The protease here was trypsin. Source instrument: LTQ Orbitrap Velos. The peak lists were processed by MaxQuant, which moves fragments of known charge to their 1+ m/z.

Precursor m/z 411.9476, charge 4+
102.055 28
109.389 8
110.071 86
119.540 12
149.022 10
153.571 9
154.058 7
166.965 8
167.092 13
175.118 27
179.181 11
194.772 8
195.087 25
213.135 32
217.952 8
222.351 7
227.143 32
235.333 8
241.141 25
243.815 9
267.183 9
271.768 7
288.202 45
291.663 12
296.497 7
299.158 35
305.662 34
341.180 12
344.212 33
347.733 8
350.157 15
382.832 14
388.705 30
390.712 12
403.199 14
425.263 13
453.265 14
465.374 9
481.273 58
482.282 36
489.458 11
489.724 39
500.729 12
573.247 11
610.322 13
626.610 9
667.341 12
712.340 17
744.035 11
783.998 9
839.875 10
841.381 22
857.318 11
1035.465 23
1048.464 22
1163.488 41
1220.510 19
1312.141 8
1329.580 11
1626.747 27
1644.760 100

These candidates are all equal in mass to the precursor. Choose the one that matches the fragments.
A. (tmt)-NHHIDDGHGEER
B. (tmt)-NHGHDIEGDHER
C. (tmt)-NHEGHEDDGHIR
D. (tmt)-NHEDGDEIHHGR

Candidate C. How many b and y ions match? 4 for A, 4 for B, 20 for C and 7 for D.

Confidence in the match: 0.99
Ion assignments: 175.118 (y1), 288.202 (y2), 425.263 (y3), 213.135 (y3++), 482.282 (y4), 299.158 (y5++), 712.340 (y6), 841.381 (y7), 489.724 (y8++), 1035.465 (y9), 344.212 (b1), 481.273 (b2), 241.141 (b2++), 610.322 (b3), 305.662 (b3++), 667.341 (b4), 1048.464 (b7), 350.157 (b7+++), 1163.488 (b8), 1220.510 (b9), 573.247 (b8-H2O++), 1644.760 (precursor), 167.092 (int. GH-CO), 195.087 (int. GH), 102.055 (immonium E), 110.071 (immonium H)